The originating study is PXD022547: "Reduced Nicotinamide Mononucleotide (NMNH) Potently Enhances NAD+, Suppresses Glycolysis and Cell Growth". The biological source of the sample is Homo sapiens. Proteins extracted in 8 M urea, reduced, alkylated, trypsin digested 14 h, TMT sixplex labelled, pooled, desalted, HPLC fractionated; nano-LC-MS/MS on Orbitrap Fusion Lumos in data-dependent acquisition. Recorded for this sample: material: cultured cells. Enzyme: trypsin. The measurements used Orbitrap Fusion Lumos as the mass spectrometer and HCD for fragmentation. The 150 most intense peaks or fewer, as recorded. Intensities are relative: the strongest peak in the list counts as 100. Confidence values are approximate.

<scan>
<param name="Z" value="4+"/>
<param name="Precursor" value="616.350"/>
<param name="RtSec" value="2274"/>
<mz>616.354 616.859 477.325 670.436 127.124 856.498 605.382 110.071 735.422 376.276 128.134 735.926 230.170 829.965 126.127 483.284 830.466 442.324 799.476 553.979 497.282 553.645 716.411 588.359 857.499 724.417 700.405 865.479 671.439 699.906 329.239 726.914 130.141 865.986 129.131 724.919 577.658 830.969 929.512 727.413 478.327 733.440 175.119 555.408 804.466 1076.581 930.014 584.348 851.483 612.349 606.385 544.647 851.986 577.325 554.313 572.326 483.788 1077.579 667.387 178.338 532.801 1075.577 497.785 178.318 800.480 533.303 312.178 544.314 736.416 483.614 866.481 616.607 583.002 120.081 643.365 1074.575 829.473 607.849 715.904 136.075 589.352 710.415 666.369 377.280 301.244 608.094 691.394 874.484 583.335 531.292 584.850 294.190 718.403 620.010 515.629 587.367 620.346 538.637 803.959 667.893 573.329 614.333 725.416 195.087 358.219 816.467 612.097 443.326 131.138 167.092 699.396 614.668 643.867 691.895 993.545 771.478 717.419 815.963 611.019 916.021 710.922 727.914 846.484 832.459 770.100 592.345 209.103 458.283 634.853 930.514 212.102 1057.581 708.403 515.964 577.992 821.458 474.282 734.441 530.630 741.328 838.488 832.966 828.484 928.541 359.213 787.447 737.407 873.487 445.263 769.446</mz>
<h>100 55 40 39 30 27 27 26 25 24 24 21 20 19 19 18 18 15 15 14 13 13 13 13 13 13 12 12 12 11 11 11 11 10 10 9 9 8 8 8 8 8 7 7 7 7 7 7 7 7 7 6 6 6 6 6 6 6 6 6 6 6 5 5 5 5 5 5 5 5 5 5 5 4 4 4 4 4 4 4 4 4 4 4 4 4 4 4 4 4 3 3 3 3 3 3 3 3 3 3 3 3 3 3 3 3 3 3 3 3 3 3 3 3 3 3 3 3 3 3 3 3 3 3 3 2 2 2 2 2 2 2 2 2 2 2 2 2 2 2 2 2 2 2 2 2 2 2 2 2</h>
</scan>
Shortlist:
1. [+229.1629]-VILDEGHAIRNPNAQQTK[+229.1629] - 99%
Calculated monoisotopic mass: 2461.3807 Da; Intensity explained: 77%; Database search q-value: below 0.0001; Taxon: Homo sapiens; Measured neutral mass: 2461.371 Da; Residues whose order the peaks leave open: none
Peaks accounted for:
- 110.071: imm(H)
- 126.127: reporter
- 127.124: reporter
- 128.134: reporter
- 129.131: reporter
- 130.141: reporter
- 131.138: reporter
- 167.092: internal GH-28
- 195.087: internal GH
- 209.103: internal HA
- 212.102: internal NP
- 230.170: intact tag
- 294.190: y3-18^2
- 301.244: a1
- 329.239: b1
- 358.219: y4-18^2
- 376.276: y1
- 377.280: y1+i
- 442.324: b2
- 443.326: b2+i
- 445.263: b10^3
- 477.325: y2
- 478.327: y2+i
- 483.284: b11^3
- 483.614: b11^3+i
- 497.282: b7^2
- 497.785: b7^2+i
- 515.629: b12^3
- 515.964: b12^3+i
- 532.801: b8^2
- 533.303: b8^2+i
- 553.645: b13^3
- 553.979: b13^3+i
- 554.313: b13^3+2i
- 555.408: b3
- 577.325: b14^3
- 577.658: b14^3+i
- 577.992: b14^3+2i
- 587.367: y3-18
- 588.359: y3-17
- 605.382: y3
- 606.385: y3+i
- 612.097: p-17^4
- 612.349: p-17^4+i
- 616.354: p^4
- 616.607: p^4+i
- 620.010: b15^3
- 620.346: b15^3+i
- 634.853: y9-17^2
- 643.365: y9^2
- 643.867: y9^2+i
- 667.387: b10^2
- 667.893: b10^2+i
- 670.436: b4
- 671.439: b4+i
- 691.394: y10-17^2
- 691.895: y10-17^2+i
- 699.906: y10^2
- 700.405: y10^2+i
- 715.904: b11-17^2
- 716.411: y4-17
- 717.419: y4-17+i
- 724.417: b11^2
- 724.919: b11^2+i
- 725.416: b11^2+2i
- 726.914: y11-17^2
- 727.413: y11-17^2+i
- 727.914: y11-17^2+2i
- 733.440: y4
- 734.441: y4+i
- 735.422: y11^2
- 735.926: y11^2+i
- 771.478: a5
- 787.447: y5-17
- 799.476: b5
- 800.480: b5+i
- 803.959: y12^2
- 821.458: b13-17^2
- 829.965: b13^2
- 830.466: b13^2+i
- 830.969: b13^2+2i
- 832.459: y13^2
- 832.966: y13^2+i
- 838.488: b6-18
- 856.498: b6
- 857.499: b6+i
- 865.479: b14^2
- 865.986: b14^2+i
- 866.481: b14^2+2i
- 929.512: b15^2
- 930.014: b15^2+i
- 930.514: b15^2+2i